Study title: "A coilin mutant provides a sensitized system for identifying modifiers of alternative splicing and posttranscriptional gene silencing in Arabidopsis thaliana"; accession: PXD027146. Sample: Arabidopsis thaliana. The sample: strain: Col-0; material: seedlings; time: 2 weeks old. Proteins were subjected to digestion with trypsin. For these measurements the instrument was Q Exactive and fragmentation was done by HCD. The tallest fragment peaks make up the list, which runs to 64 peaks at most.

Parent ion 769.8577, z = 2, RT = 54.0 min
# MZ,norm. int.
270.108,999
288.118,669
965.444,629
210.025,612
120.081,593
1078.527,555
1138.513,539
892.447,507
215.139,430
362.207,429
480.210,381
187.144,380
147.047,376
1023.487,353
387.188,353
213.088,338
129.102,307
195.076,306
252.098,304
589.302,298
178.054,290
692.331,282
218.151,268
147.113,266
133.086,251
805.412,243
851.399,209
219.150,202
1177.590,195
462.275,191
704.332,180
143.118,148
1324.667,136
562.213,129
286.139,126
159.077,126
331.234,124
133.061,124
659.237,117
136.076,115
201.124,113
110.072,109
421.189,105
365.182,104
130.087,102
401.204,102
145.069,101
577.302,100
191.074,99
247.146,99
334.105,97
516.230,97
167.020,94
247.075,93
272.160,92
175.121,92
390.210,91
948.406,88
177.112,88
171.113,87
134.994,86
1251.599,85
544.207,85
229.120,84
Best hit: [+42.0106]-STGLDMSLDDMIAK - 0.99
Mods: acetylation on the N-terminus
Mass error: +0.3 ppm
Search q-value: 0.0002
Stretches of unproven order: S1-G3
Matched peaks: y1-H2O = 129.102, y1-NH3 = 130.087, y1 = 147.113, y2-NH3 = 201.124, b2-H2O = 213.088, y2 = 218.151, b3-H2O = 270.108, int(TGL) = 272.160, int(GLD) = 286.139, b3 = 288.118, y3 = 331.234, int(DMS) = 334.105, int(TGLD) = 387.188, b4 = 401.204, y4 = 462.275, b5 = 516.230, y5 = 577.302, y6 = 692.331, y7 = 805.412, y8 = 892.447, y9 = 1023.487, y10 = 1138.513, y11 = 1251.599
Looks chimeric with: TLFVINFDAQNTR, 2+, precursor 769.90. Ions: y1 = 175.121, b2 = 215.139, b3 = 362.207, y3 = 390.210, y5 = 589.302, y6 = 704.332, y7 = 851.399, y8 = 965.444, y9 = 1078.527, y11 = 1324.667